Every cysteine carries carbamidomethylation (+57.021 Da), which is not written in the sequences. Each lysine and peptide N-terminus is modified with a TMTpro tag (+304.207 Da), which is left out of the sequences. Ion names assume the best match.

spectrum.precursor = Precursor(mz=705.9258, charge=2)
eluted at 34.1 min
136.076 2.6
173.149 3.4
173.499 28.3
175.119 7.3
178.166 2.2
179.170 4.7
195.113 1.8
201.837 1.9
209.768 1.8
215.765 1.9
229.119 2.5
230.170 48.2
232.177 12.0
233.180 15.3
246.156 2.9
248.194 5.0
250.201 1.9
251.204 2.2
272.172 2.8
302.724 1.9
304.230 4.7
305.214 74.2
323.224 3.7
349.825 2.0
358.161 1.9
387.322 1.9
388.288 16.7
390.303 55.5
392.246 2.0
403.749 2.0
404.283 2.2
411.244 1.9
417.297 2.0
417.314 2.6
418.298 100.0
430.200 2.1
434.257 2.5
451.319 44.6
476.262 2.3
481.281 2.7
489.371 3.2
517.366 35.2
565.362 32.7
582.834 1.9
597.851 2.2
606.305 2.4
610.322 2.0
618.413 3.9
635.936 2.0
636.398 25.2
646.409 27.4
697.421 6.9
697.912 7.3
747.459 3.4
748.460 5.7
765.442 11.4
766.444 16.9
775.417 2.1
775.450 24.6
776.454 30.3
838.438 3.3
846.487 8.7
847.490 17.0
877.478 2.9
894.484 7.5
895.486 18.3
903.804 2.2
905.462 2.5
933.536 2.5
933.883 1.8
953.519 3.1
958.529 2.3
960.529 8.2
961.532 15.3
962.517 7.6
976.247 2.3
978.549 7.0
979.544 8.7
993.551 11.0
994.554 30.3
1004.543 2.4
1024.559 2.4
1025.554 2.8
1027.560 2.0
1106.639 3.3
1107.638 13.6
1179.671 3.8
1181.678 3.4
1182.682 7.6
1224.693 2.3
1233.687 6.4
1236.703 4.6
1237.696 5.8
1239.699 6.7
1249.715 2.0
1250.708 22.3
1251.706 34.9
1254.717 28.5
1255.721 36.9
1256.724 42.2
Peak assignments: y1 +K at 451.319, y2 +N at 565.362, y3 +A at 636.398, y4 +E at 765.442, y5 +E at 894.484, y6 +V at 993.551, b1 +I at 418.298, b2 +V at 517.366, b3 +E at 646.409, b4 +E at 775.450, b5 +A at 846.487, b6 +N at 960.529, a1 at 390.303, a2 at 489.371, a3 at 618.413, a4 at 747.459, internal VEE at 358.161, cleaved tag at 305.214
Candidate: IVEEANK (prob. 0.99)
Modifications: only the fixed ones | Error: -0.3 ppm | Share of listed intensity explained: 43% | Backbone bonds with an ion: 6 of 6 | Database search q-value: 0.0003 | Protein's organism: Rattus norvegicus | Neutral mass: 1409.837 Da | Stretches of unproven order: none

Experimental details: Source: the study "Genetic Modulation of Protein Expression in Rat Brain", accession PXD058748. Organism: Rattus norvegicus. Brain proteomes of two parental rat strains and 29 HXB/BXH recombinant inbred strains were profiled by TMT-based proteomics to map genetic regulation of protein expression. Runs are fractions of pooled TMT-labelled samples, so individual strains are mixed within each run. Sample details: material: whole brain. Proteolytic enzyme: trypsin. Tandem mass spectra were obtained on Orbitrap Fusion by means of HCD fragmentation.